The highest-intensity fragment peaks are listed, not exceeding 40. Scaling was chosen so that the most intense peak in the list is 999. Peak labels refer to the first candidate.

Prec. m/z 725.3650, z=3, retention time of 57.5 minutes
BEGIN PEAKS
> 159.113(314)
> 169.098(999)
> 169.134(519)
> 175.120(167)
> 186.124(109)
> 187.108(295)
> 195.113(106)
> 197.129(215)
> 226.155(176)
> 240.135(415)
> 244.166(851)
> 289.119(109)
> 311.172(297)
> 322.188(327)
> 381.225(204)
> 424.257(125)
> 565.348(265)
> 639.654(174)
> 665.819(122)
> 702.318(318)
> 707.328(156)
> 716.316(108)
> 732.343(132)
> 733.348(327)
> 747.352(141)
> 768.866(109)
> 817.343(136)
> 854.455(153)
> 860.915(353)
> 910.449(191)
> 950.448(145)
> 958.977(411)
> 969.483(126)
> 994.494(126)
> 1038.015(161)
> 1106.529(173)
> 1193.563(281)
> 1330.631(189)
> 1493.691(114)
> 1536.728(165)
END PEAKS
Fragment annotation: 244.166 (y2); 381.225 (y3); 565.348 (y5); 854.455 (y7); 969.483 (y8); 1193.563 (y10); 1330.631 (y11); 665.819 (y11^2+); 1493.691 (y12); 747.352 (y12^2+); 860.915 (y14^2+); 910.449 (y15^2+); 958.977 (y16^2+); 639.654 (y16^3+); 994.494 (y17^2+); 1038.015 (y18^2+); 187.108 (b2); 226.155 (y2-H2O); 169.098 (b2-H2O); 240.135 (b3-H2O); 159.113 (a2); 169.134 (int. PV-CO); 197.129 (int. PV); 311.172 (int. PVN); 322.188 (int. LAH); 424.257 (int. PVNL)
Likeliest peptide: VSAPVNLYHSHDAW(diox)LAHPK
ID confidence: 0.85
PTMs: dioxidation on W14 | Formula: C99H144N28O28 | Precursor error: +1.2 ppm | Share of listed intensity explained: 77% | Protein's organism: Bombyx mori | Residues whose order the peaks leave open: N6-L7, S10-H11, A13-W14, L15-A16, P18-K19

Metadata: The sample was taken from Bombyx mori. Recorded for this sample: material: whole animal; time: egg, freshly laid (white); stage: egg. Protease for the digest: trypsin. The mass spectrometer used was Orbitrap Exploris 480, with HCD as the fragmentation method.